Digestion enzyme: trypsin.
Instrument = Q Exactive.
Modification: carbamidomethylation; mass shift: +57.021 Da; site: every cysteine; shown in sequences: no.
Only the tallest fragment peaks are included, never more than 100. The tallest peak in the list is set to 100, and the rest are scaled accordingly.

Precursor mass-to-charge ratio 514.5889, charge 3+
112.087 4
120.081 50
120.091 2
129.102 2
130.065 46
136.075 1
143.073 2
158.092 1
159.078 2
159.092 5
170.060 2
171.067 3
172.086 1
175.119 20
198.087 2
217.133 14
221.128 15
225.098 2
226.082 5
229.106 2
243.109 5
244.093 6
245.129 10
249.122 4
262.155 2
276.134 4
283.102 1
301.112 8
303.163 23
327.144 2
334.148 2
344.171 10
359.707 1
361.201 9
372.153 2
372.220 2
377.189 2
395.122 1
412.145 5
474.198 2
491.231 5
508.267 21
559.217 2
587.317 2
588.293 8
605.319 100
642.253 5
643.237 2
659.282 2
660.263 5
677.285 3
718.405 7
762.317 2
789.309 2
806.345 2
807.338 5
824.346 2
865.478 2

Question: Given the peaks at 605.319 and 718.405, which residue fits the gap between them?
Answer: Delta = 113.086; match: leucine or isoleucine (L/I) (residue mass 113.084).

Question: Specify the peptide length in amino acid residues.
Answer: 12 residues long.

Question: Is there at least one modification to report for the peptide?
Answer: None to report.

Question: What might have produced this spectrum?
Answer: TFQNEGFLPFWR
Assignment confidence: secure

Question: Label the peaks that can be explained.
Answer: imm(R-NH3) at 112.087 | imm(F) at 120.081 | y1-NH3 at 158.092 | imm(W) at 159.092 | y1 at 175.119 | internal PF-CO at 217.133 | a2 at 221.128 | internal NE-H2O at 226.082 | internal QN at 243.109 | internal NE at 244.093 | internal PF at 245.129 | b2 at 249.122 | internal FQ at 276.134 | internal NEG-H2O at 283.102 | internal NEG at 301.112 | y4++ at 303.163 | y2-NH3 at 344.171 | y5++ at 359.707 | y2 at 361.201 | internal QNE at 372.153 | b3 at 377.189 | b4-NH3 at 474.198 | b4 at 491.231 | y3 at 508.267 | y4-NH3 at 588.293 | y4 at 605.319 | b6-H2O at 659.282 | b6-NH3 at 660.263 | b6 at 677.285 | y5 at 718.405 | b7-H2O at 806.345 | b7-NH3 at 807.338 | b7 at 824.346 | y6 at 865.478

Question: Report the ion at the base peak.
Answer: The peak at m/z 605.319 is y4: the last 4 residues (PFWR), charge 1+.